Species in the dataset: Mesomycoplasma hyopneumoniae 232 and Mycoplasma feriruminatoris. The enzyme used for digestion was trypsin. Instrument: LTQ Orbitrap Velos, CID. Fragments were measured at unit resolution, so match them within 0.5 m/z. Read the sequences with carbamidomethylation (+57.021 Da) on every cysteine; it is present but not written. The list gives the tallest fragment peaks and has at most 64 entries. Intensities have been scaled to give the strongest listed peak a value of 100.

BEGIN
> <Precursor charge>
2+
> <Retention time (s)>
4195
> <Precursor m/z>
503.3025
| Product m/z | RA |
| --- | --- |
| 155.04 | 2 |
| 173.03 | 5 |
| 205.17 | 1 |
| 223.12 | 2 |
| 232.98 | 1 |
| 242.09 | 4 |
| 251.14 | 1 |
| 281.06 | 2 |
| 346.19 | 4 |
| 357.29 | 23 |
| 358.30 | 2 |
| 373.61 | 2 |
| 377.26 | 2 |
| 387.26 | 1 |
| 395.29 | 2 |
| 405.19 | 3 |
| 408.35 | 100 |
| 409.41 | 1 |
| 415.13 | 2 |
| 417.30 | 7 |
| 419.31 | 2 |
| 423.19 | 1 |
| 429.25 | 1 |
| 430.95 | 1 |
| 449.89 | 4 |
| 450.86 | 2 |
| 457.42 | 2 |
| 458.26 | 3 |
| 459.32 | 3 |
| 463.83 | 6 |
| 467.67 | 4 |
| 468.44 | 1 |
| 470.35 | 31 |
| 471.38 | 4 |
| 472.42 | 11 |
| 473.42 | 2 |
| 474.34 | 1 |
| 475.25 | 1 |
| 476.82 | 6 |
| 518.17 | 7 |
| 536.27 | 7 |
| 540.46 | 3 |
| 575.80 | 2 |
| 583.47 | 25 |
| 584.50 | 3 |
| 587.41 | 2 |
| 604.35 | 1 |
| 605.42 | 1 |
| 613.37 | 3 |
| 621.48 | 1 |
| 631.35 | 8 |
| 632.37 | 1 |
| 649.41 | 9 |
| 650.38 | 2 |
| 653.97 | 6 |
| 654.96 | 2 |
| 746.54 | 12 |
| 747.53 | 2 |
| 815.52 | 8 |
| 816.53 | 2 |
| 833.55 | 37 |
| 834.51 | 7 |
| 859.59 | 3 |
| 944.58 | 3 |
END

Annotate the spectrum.
357.29,y3+ +PIK
470.35,y4+ +L
583.47,y5+ +L
746.54,y6+ +Y
833.55,y7+ +S
417.30,y7++
173.03,b2+ +AT
536.27,b5+ +SYL
649.41,b6+ +L
859.59,b8+ +PI
815.52,y7-H2O+
408.35,y7-H2O++
242.09,b3-H2O+
405.19,b4-H2O+
631.35,b6-H2O+
358.30,y3+ isotope
471.38,y4+ isotope
584.50,y5+ isotope
632.37,b6-H2O+ isotope
650.38,b6+ isotope
747.53,y6+ isotope
834.51,y7+ isotope

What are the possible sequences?
ATSYLLPIK - 99%

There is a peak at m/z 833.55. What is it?
mz=833.55; ion=y7+; description=the last 7 residues (SYLLPIK), charge 1+

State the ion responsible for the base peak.
m/z 408.35 is assigned as y7-H2O++, that is, the last 7 residues (SYLLPIK), charge 2+ after loss of water.

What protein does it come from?
Lipoprotein (mhp378, Q600S6, Mesomycoplasma hyopneumoniae), residues 610 to 618.